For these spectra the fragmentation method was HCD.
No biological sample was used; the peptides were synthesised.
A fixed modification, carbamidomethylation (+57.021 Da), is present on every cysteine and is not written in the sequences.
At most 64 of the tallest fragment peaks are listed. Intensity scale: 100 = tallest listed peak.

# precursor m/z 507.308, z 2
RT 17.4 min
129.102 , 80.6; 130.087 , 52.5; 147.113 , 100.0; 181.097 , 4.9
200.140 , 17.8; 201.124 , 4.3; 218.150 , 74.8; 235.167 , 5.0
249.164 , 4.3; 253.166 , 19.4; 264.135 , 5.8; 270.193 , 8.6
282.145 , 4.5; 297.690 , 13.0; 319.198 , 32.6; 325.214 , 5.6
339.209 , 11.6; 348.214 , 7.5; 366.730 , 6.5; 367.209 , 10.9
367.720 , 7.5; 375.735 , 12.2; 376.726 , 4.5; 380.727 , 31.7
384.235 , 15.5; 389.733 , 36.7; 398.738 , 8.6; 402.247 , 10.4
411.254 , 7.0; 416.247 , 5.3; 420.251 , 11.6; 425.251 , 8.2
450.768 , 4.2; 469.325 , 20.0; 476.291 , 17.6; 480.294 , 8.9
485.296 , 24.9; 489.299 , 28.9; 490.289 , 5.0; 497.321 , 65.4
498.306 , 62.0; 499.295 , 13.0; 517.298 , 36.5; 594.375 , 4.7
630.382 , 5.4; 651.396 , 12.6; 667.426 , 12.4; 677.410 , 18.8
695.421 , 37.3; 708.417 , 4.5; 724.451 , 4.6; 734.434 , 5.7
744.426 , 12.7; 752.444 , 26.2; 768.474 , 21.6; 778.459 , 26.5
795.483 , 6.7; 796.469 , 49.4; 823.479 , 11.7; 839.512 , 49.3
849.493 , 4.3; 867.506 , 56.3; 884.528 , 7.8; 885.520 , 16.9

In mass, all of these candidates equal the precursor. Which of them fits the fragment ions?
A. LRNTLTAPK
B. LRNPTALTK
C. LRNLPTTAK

C; LRNLPTTAK.

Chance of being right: 99%
Ions assigned: y(1)-H2O+ = 129.102; y(1)-NH3+ = 130.087; y(1)+ = 147.113; y(2)-H2O+ = 200.140; y(2)-NH3+ = 201.124; y(2)+ = 218.150; b(4)++ = 249.164; b(2)-NH3+ = 253.166; b(2)+ = 270.193; b(5)++ = 297.690; y(3)+ = 319.198; b(6)-H2O++ = 339.209; b(6)++ = 348.214; b(3)-NH3+ = 367.209; b(3)+ = 384.235; b(7)-H2O++ = 389.733; b(7)++ = 398.738; y(4)+ = 420.251; b(8)-H2O++ = 425.251; y(8)++ = 450.768; a(4)+ = 469.325; b(4)-NH3+ = 480.294; b(4)+ = 497.321; precursor-H2O++ = 498.306; y(5)+ = 517.298; b(5)+ = 594.375; y(6)+ = 630.382; a(6)+ = 667.426; b(6)-H2O+ = 677.410; b(6)+ = 695.421; y(7)+ = 744.426; a(7)+ = 768.474; b(7)-H2O+ = 778.459; b(7)+ = 796.469; a(8)+ = 839.512; b(8)-H2O+ = 849.493; b(8)+ = 867.506